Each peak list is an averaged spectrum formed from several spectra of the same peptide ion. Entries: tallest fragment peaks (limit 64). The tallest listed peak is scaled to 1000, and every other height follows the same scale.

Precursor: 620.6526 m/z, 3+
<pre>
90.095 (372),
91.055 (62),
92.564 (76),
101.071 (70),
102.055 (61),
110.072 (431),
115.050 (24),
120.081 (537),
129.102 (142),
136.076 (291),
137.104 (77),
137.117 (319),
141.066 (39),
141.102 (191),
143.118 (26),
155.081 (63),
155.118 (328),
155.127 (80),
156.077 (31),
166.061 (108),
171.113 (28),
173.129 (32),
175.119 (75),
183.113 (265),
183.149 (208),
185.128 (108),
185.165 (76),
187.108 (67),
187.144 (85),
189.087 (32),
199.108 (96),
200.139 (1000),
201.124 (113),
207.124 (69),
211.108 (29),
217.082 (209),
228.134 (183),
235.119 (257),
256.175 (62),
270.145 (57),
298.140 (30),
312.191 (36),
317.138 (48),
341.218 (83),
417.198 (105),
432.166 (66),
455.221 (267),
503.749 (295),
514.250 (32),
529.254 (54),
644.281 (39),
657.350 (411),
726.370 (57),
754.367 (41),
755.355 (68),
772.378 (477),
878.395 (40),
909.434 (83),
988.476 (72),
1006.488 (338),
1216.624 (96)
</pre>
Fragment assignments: 110.072 -> H immonium, 129.102 -> y1-18, 171.113 -> y3(2+), 173.129 -> int(VT-28), 183.113 -> int(VT-18), 189.087 -> int(TD-28), 199.108 -> int(TP), 200.139 -> a2, 201.124 -> int(VT), 207.124 -> int(PH-28), 211.108 -> b2-17, 217.082 -> int(TD), 228.134 -> b2, 235.119 -> int(PH), 312.191 -> int(TPI), 317.138 -> int(GCR), 341.218 -> y3, 417.198 -> int(TDVT), 432.166 -> int(N(deam)GCR), 455.221 -> y8(2+), 503.749 -> y9(2+), 657.350 -> y6, 755.355 -> y7-17, 772.378 -> y7, 909.434 -> y8, 1006.488 -> y9, 1216.624 -> y11
ID: NITDVTPIPHN(deam)GCRPPK
Reliability: 0.90
PTMs: deamidation on N11
Chemical formula: C80H130N24O25S
Bond coverage: 7 of 16
Stretches of unproven order: N1-I2, T3-T6, P7-I8, G12-R14, P15-K17

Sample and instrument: This sample is of Escherichia coli origin. The spectra were recorded with HCD fragmentation.